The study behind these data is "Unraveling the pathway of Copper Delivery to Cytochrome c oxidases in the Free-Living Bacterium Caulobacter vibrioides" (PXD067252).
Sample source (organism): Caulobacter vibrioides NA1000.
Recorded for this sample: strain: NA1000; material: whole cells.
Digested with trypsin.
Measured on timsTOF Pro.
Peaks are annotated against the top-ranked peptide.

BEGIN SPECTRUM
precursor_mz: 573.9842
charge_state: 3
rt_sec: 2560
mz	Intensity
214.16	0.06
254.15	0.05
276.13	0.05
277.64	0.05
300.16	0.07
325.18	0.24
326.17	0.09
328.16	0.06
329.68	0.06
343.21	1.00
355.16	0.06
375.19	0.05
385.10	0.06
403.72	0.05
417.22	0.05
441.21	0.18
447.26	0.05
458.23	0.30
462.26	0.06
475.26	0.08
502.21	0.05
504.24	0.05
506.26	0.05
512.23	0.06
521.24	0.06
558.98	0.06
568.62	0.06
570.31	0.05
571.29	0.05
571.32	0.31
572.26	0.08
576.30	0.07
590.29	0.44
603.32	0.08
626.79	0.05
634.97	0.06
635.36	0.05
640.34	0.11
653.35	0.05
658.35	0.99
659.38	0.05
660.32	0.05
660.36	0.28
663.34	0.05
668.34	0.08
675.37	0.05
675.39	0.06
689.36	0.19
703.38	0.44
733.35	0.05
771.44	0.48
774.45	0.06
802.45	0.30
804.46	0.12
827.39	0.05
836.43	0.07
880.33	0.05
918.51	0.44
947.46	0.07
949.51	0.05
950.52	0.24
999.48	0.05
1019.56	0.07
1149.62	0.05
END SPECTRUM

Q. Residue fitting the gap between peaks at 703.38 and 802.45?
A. The step is 99.07; valine (V) has residue mass 99.07 and matches it.

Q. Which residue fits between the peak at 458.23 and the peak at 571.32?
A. Here the gap is 113.09, a match for leucine or isoleucine (L/I) with its residue mass of 113.08.

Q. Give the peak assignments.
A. 343.21 (y3), 658.35 (y6), 771.44 (y7), 703.38 (b6), 918.51 (y8), 590.29 (b5), 571.32 (y5), 458.23 (y4), 802.45 (b7), 441.21 (y4-NH3), 640.34 (y6-H2O), 326.17 (internal-IDP), 475.26 (b8++), 774.45 (a7), 329.68 (y6++), 1149.62 (b10), 949.51 (b8)

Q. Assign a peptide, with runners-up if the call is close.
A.
1. AKDFQIVFISIDPAR	secure

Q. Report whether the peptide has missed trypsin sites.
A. 1, C-terminal to K2.

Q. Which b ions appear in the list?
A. b5, b6, b7, b8 and b10.

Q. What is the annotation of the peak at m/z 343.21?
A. The peak at m/z 343.21 comes from y3, that is, the last 3 residues (PAR), charge 1+.

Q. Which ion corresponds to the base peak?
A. Identity of m/z 343.21: y3 - the last 3 residues (PAR), charge 1+.